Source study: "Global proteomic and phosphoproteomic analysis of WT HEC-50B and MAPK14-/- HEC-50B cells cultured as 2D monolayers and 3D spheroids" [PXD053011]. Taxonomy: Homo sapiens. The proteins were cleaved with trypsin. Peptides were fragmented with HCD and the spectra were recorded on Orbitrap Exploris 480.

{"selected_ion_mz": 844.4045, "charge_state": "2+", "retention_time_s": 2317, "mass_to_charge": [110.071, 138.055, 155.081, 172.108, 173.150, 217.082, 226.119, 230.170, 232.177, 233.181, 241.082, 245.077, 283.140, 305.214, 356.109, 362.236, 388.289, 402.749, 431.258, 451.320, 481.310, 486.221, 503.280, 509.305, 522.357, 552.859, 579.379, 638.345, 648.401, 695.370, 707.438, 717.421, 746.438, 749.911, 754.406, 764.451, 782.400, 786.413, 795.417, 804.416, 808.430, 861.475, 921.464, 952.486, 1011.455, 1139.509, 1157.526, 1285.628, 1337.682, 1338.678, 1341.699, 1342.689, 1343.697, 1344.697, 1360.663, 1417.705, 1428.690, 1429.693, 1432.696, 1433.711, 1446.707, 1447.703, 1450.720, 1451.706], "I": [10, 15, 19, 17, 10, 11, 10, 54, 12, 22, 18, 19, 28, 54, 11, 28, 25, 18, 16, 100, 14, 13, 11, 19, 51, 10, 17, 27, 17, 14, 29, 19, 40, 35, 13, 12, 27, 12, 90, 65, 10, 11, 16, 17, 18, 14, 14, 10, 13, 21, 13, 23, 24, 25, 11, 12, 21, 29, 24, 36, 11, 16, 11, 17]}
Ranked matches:
- [TMTpro]-GFEGSC[Carbamidomethyl]S[Phospho]QK[TMTpro] (very high, 99%)
Matched intensity: 33%
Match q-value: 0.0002
Taxon: Homo sapiens
Matched peaks: intact tag = 305.214, b1+ = 362.236, y1+ = 451.320, a2+ = 481.310, b2+ = 509.305, y2+ = 579.379, b3+ = 638.345, y3-H3PO4+ = 648.401, b4+ = 695.370, a5+ = 754.406, b5+ = 782.400, parent-H3PO4++ = 795.417, y4-H3PO4+ = 808.430, y6-H3PO4+ = 952.486, b7-H3PO4+ = 1011.455, b8-H3PO4+ = 1139.509